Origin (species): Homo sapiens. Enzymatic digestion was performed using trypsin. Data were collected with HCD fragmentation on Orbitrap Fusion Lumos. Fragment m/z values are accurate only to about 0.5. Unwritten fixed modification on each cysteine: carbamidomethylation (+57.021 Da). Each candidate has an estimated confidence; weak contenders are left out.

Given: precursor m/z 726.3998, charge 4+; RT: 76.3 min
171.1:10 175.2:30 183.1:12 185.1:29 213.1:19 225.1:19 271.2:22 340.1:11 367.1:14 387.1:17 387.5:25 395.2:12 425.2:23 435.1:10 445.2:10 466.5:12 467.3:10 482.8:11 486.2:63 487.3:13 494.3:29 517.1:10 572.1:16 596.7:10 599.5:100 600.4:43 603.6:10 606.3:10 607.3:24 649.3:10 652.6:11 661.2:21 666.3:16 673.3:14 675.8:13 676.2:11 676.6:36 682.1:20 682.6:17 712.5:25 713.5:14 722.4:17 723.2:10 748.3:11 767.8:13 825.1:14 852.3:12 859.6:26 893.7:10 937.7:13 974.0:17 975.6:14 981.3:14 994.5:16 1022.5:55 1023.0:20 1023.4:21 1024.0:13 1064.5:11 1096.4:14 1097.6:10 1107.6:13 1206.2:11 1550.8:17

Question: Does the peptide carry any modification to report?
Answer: The answer is no.

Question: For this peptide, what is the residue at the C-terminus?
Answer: R = arginine.

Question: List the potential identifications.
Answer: GISHVIVDEIHERDINTDFLLVVLR [99%]

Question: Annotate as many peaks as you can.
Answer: {"171.1": "b2", "175.2": "y1", "271.2": "y2-NH3", "387.1": "y3", "395.2": "b4", "486.2": "y4", "487.3": "y4 M+1", "494.3": "b5", "572.1": "b15^3", "599.5": "y5", "600.4": "y5 M+1", "607.3": "b6", "712.5": "y6", "713.5": "y6 M+1", "852.3": "y14^2", "859.6": "y7", "1022.5": "b18^2", "1096.4": "b19^2"}

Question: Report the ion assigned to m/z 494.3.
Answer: m/z 494.3 is labelled b5, which refers to the first 5 residues (GISHV), charge 1+.

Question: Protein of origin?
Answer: ATP-dependent RNA helicase A (DHX9, Q08211), residues 504 to 528.

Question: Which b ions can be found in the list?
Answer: b2, b4, b5, b6, b15, b18 and b19.